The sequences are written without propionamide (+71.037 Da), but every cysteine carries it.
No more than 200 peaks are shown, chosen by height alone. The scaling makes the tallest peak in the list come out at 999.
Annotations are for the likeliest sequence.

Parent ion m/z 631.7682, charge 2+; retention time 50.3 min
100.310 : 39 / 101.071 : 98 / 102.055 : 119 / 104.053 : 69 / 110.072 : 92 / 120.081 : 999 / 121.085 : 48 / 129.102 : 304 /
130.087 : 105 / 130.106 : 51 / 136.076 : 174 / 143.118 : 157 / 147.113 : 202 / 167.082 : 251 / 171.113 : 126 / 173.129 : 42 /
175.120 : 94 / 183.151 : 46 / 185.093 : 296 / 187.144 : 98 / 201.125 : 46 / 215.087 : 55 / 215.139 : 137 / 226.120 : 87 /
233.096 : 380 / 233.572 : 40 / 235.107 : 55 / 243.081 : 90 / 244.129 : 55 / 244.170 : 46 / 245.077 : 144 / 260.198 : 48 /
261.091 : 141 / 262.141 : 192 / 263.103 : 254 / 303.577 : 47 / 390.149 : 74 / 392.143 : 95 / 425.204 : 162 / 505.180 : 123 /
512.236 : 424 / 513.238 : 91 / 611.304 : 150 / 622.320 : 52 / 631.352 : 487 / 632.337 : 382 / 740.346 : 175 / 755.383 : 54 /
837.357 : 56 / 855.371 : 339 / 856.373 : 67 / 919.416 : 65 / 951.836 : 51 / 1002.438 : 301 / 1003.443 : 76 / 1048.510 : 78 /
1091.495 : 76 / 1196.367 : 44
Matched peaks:
m/z 147.113: y1 +K
m/z 262.141: y2 +D
m/z 425.204: y3 +Y
m/z 512.236: y4 +S
m/z 611.304: y5 +V
m/z 740.346: y6 +E
m/z 855.371: y7 +D
m/z 1002.438: y8 +F
m/z 261.091: b2 +EM
m/z 129.102: y1-H2O
m/z 130.087: y1-NH3
m/z 244.129: y2-H2O
m/z 837.357: y7-H2O
m/z 243.081: b2-H2O
m/z 390.149: b3-H2O
m/z 505.180: b4-H2O
m/z 102.055: a1
m/z 233.096: a2
m/z 235.107: int FD-CO
m/z 245.077: int DE
m/z 263.103: int FD
m/z 392.143: int FDE
m/z 104.053: Imm-M
m/z 120.081: Imm-F
m/z 136.076: Imm-Y
m/z 121.085: Imm-F isotope
m/z 130.106: y1-H2O isotope
m/z 513.238: y4 isotope
m/z 856.373: y7 isotope
m/z 1003.443: y8 isotope
Suggested sequence: EMFDEVSYDK
Reliability: 99%
Other candidates: none in contention
Calculated mass: 1261.5173 Da | Precursor error: +3.6 ppm | Intensity explained: 64% | Observed mass: 1261.522 Da | Order not shown by the fragments: E1-M2

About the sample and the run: Sample source (organism): Bos taurus. Digestion was done with trypsin. Mass spectrometer: Q Exactive HF.